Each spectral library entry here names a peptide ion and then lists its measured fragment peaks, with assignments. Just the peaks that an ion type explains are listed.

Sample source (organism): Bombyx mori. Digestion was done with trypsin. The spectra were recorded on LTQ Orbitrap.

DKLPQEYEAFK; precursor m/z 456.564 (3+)
- m/z 226.117, I 538, annotation b2-18
- m/z 244.127, I 153, annotation b2
- m/z 291.664, I 257, annotation b5^2+
- m/z 329.163, I 244, annotation y5^2+
- m/z 339.200, I 221, annotation b3-18
- m/z 357.211, I 425, annotation b3
- m/z 365.216, I 266, annotation y3
- m/z 494.258, I 466, annotation y4
- m/z 506.239, I 329, annotation y8^2+
- m/z 582.322, I 152, annotation b5
- m/z 657.321, I 976, annotation y5
- m/z 711.362, I 177, annotation b6
- m/z 786.362, I 999, annotation y6
Confidence in the match: 0.99

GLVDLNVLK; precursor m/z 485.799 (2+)
- m/z 143.117, I 107, annotation a2
- m/z 171.112, I 24, annotation b2
- m/z 242.185, I 12, annotation a3
- m/z 260.195, I 83, annotation y2
- m/z 270.180, I 69, annotation b3
- m/z 359.264, I 41, annotation y3
- m/z 385.206, I 59, annotation b4
- m/z 400.746, I 430, annotation y7^2+
- m/z 473.306, I 184, annotation y4
- m/z 498.290, I 55, annotation b5
- m/z 586.389, I 182, annotation y5
- m/z 612.333, I 24, annotation b6
- m/z 694.374, I 48, annotation b7-17
- m/z 701.416, I 922, annotation y6
- m/z 711.401, I 52, annotation b7
- m/z 800.484, I 999, annotation y7
- m/z 806.475, I 15, annotation b8-18
- m/z 807.457, I 88, annotation b8-17
- m/z 824.484, I 102, annotation b8
Confidence in the match: 0.99

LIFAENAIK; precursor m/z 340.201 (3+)
- m/z 147.112, I 106, annotation y1
- m/z 227.174, I 142, annotation b2
- m/z 260.195, I 431, annotation y2
- m/z 374.242, I 326, annotation b3
- m/z 387.710, I 80, annotation y7-18^2+
- m/z 396.714, I 241, annotation y7^2+
- m/z 417.284, I 92, annotation a4
- m/z 428.249, I 132, annotation y4-17
- m/z 445.276, I 999, annotation b4
- m/z 557.290, I 72, annotation y5-17
- m/z 574.320, I 182, annotation b5
- m/z 688.363, I 244, annotation b6
- m/z 759.400, I 49, annotation b7
Confidence in the match: 0.99